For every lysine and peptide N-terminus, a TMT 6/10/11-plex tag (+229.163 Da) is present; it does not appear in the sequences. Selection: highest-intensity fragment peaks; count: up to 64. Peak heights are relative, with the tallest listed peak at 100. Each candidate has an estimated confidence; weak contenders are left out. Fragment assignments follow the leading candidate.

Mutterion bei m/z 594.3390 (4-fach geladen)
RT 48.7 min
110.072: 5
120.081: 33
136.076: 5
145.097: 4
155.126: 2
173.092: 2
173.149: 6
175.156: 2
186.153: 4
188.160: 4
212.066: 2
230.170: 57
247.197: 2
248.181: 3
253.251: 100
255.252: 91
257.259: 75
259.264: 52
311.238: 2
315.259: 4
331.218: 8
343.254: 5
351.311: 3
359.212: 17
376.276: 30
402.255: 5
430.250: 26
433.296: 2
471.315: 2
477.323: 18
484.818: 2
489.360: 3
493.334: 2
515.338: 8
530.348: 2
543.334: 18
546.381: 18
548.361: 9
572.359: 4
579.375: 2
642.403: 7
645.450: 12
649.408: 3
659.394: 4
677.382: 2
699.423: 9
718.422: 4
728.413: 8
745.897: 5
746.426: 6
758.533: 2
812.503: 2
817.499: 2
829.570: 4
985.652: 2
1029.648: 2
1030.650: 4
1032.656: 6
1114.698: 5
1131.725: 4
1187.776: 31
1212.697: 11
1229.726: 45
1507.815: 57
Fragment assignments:
* 376.276 = y1
* 477.323 = y2
* 548.361 = y3
* 649.408 = y4
* 985.652 = b4
* 493.334 = b4^2+
* 1114.698 = b5
* 1229.726 = b6
* 1507.815 = b8
* 530.348 = y3-H2O
* 484.818 = b4-NH3^2+
* 1212.697 = b6-NH3
* 745.897 = b8-NH3^2+
* 120.081 = immonium F
* 136.076 = immonium Y
* 230.170 = whole tag
Ranked matches:
#1 RKLEEDYDAFTATK (confidence 0.99)
Formula: C98[13C]12H175N22[15N]3O32; Precursor error: +5.1 ppm; Explained intensity: 33%; Source protein: Universal stress protein phos34 (KIW84_044052, A0A9D5ASI6); Position in protein: 123-136; Observed mass: 2373.327 Da
Likely also present: EAIVGLK, charge 2, m/z 594.39; its peaks: b2 430.250, y2 489.360, b3 543.334, y3 546.381, b4 642.403, y4 645.450, b5 699.423, y5 758.533, b6 812.503, y6 829.570

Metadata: The sample originates from Lathyrus oleraceus subsp. oleraceus. Recorded for this sample: material: seed protein isolate. Proteolysis: trypsin. Instrument: Q Exactive.